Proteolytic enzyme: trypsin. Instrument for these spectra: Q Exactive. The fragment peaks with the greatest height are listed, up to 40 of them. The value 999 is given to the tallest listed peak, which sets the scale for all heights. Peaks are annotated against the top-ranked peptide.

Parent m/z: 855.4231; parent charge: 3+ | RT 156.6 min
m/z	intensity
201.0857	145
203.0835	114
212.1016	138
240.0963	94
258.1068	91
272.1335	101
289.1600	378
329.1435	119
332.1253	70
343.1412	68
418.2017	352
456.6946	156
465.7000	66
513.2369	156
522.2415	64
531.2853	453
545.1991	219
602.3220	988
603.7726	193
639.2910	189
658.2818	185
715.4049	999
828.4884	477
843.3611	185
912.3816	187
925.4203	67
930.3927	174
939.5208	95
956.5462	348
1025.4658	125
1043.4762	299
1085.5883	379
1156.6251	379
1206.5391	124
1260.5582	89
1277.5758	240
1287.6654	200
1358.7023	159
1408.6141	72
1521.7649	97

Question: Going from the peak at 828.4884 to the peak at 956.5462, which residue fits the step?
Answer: The spacing comes out at 128.0578. That corresponds to glutamine (Q), residue mass 128.0586.

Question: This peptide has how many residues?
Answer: It has 23 residues.

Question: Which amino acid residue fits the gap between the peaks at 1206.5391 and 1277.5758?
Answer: The gap equals 71.0367 and corresponds to alanine (A), which has a residue mass of 71.0371.

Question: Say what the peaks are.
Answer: {"289.1600": "y2", "418.2017": "y3", "531.2853": "y4", "602.3220": "y5", "715.4049": "y6", "828.4884": "y7", "956.5462": "y8", "1085.5883": "y9", "1156.6251": "y10", "1287.6654": "y11", "1358.7023": "y12", "1521.7649": "y13", "212.1016": "b2", "343.1412": "b3", "545.1991": "b5", "658.2818": "b6", "843.3611": "b8", "930.3927": "b9", "1043.4762": "b10", "1206.5391": "b11", "1277.5758": "b12", "1408.6141": "b13", "272.1335": "y2-NH3", "939.5208": "y8-NH3", "912.3816": "b9-H2O", "1025.4658": "b10-H2O", "1260.5582": "b12-NH3", "201.0857": "int AE", "203.0835": "int AM", "240.0963": "int EQ-H2O", "258.1068": "int EQ", "329.1435": "int AEQ", "332.1253": "int MAE"}

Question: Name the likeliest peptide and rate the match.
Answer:
1. PNMSDLGQSLYAMAEQLIALENR | 0.99